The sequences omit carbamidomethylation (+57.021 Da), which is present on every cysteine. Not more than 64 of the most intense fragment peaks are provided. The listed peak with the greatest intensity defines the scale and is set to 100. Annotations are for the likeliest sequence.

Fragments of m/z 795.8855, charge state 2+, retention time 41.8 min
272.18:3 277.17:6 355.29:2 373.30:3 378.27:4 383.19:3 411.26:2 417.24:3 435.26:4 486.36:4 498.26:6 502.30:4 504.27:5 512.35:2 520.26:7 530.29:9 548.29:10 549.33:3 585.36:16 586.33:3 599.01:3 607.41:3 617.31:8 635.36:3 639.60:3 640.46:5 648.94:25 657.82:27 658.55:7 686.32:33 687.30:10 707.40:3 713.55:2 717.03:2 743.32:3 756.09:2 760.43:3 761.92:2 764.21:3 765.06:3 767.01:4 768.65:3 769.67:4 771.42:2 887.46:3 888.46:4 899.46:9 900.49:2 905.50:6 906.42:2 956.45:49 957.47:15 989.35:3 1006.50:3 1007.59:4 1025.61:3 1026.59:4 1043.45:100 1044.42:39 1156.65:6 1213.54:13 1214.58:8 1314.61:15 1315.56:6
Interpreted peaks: 411.26: y3 +TYK, 498.26: y4 +S, 585.36: y5 +S, 686.32: y6 +T, 899.46: y8 +NV, 956.45: y9 +G, 1043.45: y10 +S, 1156.65: y11 +I, 1213.54: y12 +G, 1314.61: y13 +T, 657.82: y13^2+, 277.17: b2 +FE, 378.27: b3 +T, 435.26: b4 +G, 548.29: b5 +I, 635.36: b6 +S, 905.50: b9 +GNV, 1006.50: b10 +T, 648.94: y13-H2O^2+, 417.24: b4-H2O, 530.29: b5-H2O, 617.31: b6-H2O, 887.46: b9-H2O, 888.46: b9-NH3, 520.26: a5, 549.33: b5 isotope, 586.33: y5 isotope, 687.30: y6 isotope, 900.49: y8 isotope, 906.42: b9 isotope, 957.47: y9 isotope, 1044.42: y10 isotope, 1214.58: y12 isotope, 1315.56: y13 isotope
First choice: FETGISGNVTSSTYK 0.99
Modified residues: none; Chemical formula: C69H107N17O26; Monoisotopic mass: 1589.7573 Da; Mass error: -0.5 ppm; Explained intensity: 82%; Bond coverage: 10 of 14; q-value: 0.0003; Protein: Vacuolar protein sorting-associated protein 13 VPS13 adaptor binding domain-containing protein (TCDM_08061, V5AT23); Position in protein: 766-780; Neutral mass: 1589.756 Da; Order not shown by the fragments: F1-E2, N8-V9, T13-K15

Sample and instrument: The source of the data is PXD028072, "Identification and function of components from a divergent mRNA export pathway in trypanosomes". Source organism: Trypanosoma cruzi Dm28c. Experimental condition: strain: Dm28c; treatment: pull-down bait TcSub2. Cleaved with trypsin. The measurements were made on LTQ Orbitrap XL ETD. Fragment tolerance: 0.5 m/z.